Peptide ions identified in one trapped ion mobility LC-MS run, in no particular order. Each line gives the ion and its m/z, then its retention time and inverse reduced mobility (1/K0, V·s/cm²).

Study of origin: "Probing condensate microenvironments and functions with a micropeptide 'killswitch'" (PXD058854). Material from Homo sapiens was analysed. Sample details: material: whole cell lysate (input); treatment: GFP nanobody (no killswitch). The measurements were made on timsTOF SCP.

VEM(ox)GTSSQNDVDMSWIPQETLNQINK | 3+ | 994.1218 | 47.5 min | 1.040
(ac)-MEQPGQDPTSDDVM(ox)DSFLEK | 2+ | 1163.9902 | 50.5 min | 1.256
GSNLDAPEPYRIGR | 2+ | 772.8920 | 26.2 min | 1.055
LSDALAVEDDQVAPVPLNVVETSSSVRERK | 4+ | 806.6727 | 43.5 min | 1.017
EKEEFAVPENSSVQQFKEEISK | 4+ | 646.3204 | 37.2 min | 0.925
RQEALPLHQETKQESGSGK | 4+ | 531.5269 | 13.1 min | 0.822
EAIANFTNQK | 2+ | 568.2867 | 22.3 min | 0.892
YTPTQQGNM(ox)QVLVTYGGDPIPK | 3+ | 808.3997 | 42.3 min | 1.041
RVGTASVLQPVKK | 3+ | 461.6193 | 17.1 min | 0.814
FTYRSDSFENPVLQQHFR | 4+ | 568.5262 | 36.4 min | 0.851
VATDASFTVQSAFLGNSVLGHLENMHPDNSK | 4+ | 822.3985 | 53.6 min | 1.000
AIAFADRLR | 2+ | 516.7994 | 27.5 min | 0.889
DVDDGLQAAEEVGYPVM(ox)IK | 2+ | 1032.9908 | 43.3 min | 1.176
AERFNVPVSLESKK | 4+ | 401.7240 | 28.0 min | 0.710
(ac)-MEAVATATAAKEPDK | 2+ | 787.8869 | 31.2 min | 1.101
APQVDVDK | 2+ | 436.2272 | 14.0 min | 0.759
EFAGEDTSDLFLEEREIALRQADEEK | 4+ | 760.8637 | 43.0 min | 0.995
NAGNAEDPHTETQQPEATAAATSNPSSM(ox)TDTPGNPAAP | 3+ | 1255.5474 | 28.4 min | 1.154